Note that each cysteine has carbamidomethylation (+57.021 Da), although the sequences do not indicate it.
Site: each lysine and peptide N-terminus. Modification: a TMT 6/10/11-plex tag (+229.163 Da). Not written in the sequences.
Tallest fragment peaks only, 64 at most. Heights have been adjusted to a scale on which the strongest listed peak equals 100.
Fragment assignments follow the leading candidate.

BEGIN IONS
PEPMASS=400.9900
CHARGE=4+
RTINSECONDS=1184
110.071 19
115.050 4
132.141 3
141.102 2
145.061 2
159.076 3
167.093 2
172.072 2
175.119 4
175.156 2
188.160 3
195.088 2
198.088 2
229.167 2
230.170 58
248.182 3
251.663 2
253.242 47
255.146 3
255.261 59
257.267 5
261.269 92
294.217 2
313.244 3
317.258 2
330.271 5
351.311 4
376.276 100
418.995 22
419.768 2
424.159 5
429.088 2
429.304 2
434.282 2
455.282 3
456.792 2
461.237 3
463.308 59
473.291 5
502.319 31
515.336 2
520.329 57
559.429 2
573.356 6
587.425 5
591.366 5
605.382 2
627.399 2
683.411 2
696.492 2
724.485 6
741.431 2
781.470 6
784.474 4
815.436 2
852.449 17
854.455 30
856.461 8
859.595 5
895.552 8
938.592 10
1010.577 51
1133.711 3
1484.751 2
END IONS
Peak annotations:
* 376.276 = y1
* 463.308 = y2
* 520.329 = y3
* 591.366 = y4
* 587.425 = b1
* 294.217 = b1^2
* 724.485 = b2
* 419.768 = b4^2
* 895.552 = b5
* 1010.577 = b6
* 502.319 = y3-18
* 251.663 = y3-18^2
* 573.356 = y4-18
* 559.429 = a1
* 696.492 = a2
* 115.050 = int GG
* 145.061 = int GS
* 167.093 = int HG-28
* 172.072 = int GGG
* 195.088 = int HG
* 110.071 = immonium H
* 230.170 = intact tag
Proposed peptide: KHGGGDAGSK
Assignment confidence: firm
Modified residues: only the fixed ones
Molecular formula: C60[13C]12H120N17[15N]3O20
Theoretical neutral mass: 1599.9301 Da
Error: +0.5 ppm
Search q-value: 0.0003
Species: Mytilus galloprovincialis

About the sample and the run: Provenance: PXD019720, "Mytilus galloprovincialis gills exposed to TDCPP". The sample derives from Mytilus galloprovincialis. Sample conditions: run type: fraction series; material: gills; mixed conditions: control, solvent control (acetone) and TDCPP 10 µg/L at 7 and 28 days; extract: high pH reversed-phase peptide fraction; fraction: fraction 5. Digest: trypsin. The instrument used was LTQ Orbitrap Elite.